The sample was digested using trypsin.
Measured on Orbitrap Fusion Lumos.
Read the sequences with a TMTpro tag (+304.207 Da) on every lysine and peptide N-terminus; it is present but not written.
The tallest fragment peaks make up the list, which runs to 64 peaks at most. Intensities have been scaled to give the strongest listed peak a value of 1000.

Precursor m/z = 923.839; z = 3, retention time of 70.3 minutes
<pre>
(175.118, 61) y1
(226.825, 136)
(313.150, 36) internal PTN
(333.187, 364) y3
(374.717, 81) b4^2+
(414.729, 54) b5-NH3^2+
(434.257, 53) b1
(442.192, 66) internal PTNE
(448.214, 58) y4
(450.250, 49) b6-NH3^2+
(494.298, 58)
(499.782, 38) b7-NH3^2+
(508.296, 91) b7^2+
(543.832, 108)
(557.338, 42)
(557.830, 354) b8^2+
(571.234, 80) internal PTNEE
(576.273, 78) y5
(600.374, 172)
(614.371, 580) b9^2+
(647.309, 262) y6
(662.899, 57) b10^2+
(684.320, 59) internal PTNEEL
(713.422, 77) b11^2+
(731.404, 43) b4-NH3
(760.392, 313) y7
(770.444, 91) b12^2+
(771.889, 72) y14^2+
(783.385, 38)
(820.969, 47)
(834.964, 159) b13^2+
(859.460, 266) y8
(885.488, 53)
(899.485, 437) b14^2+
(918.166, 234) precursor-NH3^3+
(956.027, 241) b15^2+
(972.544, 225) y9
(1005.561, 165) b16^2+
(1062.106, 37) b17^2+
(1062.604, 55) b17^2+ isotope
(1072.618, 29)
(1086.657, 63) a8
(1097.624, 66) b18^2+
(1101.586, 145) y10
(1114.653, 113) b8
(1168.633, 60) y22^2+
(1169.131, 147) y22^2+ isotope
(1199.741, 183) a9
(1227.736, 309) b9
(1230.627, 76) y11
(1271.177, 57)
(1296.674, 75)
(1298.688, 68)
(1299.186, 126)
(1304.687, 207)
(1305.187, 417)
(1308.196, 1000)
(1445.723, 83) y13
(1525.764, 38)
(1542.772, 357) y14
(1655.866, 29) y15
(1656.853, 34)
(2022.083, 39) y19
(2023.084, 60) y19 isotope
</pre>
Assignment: EGTRPAVVIPTNEELVIAQDASR (confidence 0.99)
Mods: only the fixed ones; Elemental formula: C113[13C]7H202N32[15N]2O40; Cleavages seen: 17 of 22; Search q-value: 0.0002; Stretches of unproven order: G2-R4, P5-V7, A21-S22